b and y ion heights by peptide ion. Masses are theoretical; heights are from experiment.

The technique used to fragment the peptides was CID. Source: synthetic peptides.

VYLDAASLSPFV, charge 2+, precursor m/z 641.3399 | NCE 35
633.324 999 [b6]
449.239 850 [y4]
833.440 724 [b8]
362.207 673 [y3]
649.356 346 [y6]
920.472 270 [b9]
562.287 198 [b5]
562.324 198 [y5]
720.356 184 [b7]
720.393 184 [y7]
265.155 91 [y2]
906.457 78 [y9]
491.250 75 [b4]
1164.594 65 [b11]
263.139 43 [b2]
376.223 38 [b3]
791.430 31 [y8]
1019.541 24 [y10]
1017.525 10 [b10]
1182.604 6 [y11]

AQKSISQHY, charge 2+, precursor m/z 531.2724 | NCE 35
734.347 999 [y6]
440.735 795 [b8(2+)]
862.442 679 [y7]
431.725 525 [y7(2+)]
319.140 311 [y2]
200.103 306 [b2]
647.315 220 [y5]
743.405 149 [b7]
415.230 145 [b4]
495.754 110 [y8(2+)]
328.198 92 [b3]
880.464 70 [b8]
615.346 63 [b6]
182.081 25 [y1]
447.199 24 [y3]
534.231 11 [y4]
990.500 3 [y8]
372.206 3 [b7(2+)]
208.119 2 [b4(2+)]
324.161 2 [y5(2+)]
308.177 2 [b6(2+)]
367.677 2 [y6(2+)]

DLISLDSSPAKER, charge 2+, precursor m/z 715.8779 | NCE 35
889.437 999 [y8]
774.410 885 [y7]
1089.553 830 [y10]
545.280 791 [y10(2+)]
601.822 499 [y11(2+)]
600.346 487 [y5]
1002.521 334 [y9]
687.378 308 [y6]
658.364 233 [y12(2+)]
429.234 162 [b4]
229.118 158 [b2]
501.764 134 [y9(2+)]
342.202 114 [b3]
1256.637 88 [b12]
657.345 75 [b6]
1202.638 71 [y11]
304.162 50 [y2]
445.222 45 [y8(2+)]
387.709 40 [y7(2+)]
432.257 39 [y3]
542.318 34 [b5]
503.294 31 [y4]
744.377 31 [b7]
831.409 18 [b8]
344.193 10 [y6(2+)]
1127.594 7 [b11]
999.499 6 [b10]
564.301 2 [b11(2+)]
928.462 1 [b9]

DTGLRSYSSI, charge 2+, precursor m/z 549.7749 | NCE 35
793.384 999 [b7]
880.416 891 [b8]
967.448 815 [b9]
484.228 581 [b9(2+)]
882.468 579 [y8]
712.362 473 [y6]
219.134 349 [y2]
441.738 315 [y8(2+)]
306.166 281 [y3]
543.289 186 [b5]
387.187 144 [b4]
217.082 135 [b2]
630.321 132 [b6]
492.261 110 [y9(2+)]
825.446 71 [y7]
469.229 67 [y4]
274.103 65 [b3]
556.261 64 [y5]
440.712 55 [b8(2+)]
397.196 23 [b7(2+)]
413.227 6 [y7(2+)]
272.148 3 [b5(2+)]
356.685 3 [y6(2+)]
983.516 1 [y9]

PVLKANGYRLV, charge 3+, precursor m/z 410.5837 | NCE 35
517.311 999 [y9(2+)]
566.846 785 [y10(2+)]
312.197 265 [b6(2+)]
387.271 265 [y3]
361.203 260 [y6(2+)]
231.170 162 [y2]
550.335 134 [y4]
197.128 134 [b2]
607.356 110 [y5]
509.345 109 [b5]
792.436 109 [y7]
460.769 108 [y8(2+)]
396.722 93 [y7(2+)]
721.399 57 [y6]
255.176 54 [b5(2+)]
304.182 54 [y5(2+)]
500.290 50 [b9(2+)]
118.086 47 [y1]
310.213 38 [b3]
275.671 29 [y4(2+)]
623.388 21 [b6]
438.307 17 [b4]
194.139 7 [y3(2+)]
422.240 7 [b8(2+)]
920.531 5 [y8]
680.409 1 [b7]